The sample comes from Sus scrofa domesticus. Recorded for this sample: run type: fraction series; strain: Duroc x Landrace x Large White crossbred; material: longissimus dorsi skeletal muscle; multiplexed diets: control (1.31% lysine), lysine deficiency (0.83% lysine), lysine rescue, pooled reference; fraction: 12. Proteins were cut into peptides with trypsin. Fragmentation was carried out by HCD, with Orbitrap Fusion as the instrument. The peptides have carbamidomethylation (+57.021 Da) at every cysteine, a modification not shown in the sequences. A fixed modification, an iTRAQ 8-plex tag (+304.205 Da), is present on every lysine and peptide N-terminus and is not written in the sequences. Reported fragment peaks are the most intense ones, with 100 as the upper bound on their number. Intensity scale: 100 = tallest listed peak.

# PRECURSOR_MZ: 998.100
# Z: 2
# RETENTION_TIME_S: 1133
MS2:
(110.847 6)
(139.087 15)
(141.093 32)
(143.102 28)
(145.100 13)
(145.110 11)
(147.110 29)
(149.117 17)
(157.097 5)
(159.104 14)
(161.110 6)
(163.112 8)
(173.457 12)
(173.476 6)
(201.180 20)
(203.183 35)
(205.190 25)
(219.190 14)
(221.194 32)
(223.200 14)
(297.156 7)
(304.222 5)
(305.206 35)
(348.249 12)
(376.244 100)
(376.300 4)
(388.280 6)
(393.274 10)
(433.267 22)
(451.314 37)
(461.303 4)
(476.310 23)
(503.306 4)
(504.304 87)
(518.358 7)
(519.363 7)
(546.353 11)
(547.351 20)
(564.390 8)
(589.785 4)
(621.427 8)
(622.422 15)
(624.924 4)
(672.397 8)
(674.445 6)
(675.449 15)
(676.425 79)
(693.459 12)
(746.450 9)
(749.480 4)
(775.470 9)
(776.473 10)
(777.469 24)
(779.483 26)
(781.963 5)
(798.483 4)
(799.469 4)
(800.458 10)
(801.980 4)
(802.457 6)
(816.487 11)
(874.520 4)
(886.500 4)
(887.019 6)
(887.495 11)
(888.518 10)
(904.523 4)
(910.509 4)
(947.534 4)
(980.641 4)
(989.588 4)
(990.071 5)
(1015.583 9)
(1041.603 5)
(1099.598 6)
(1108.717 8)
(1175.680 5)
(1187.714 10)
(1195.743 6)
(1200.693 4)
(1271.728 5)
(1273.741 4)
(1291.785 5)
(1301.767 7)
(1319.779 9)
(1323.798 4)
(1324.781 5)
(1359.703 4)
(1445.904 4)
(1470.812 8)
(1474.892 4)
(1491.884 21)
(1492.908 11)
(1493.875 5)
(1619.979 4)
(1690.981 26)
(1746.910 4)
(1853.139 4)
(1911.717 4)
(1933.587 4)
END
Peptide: AQPAQSKPQK [very high, 99%]
Modified residues: only the fixed ones
Chemical formula: C67[13C]21H151N24[15N]3O24
Share of listed intensity explained: 36%
Cleavages seen: 7 of 9
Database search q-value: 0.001
Protein's organism: Sus scrofa
Measured neutral mass: 1994.185 Da
Order not shown by the fragments: P3-A4, P8-Q9
Assignments:
mz,ion
297.156,int. QPA
348.249,a1
376.244,b1
451.314,y1
476.310,a2
504.304,b2
672.397,b4
676.425,y3
746.450,y8++
800.458,b5
801.980,y9-NH3++
887.495,b6
989.588,precursor-NH3++
1108.717,y4
1195.743,y5
1291.785,a7
1301.767,b7-H2O
1319.779,b7
1323.798,y6
1474.892,y8-NH3
1491.884,y8
1619.979,y9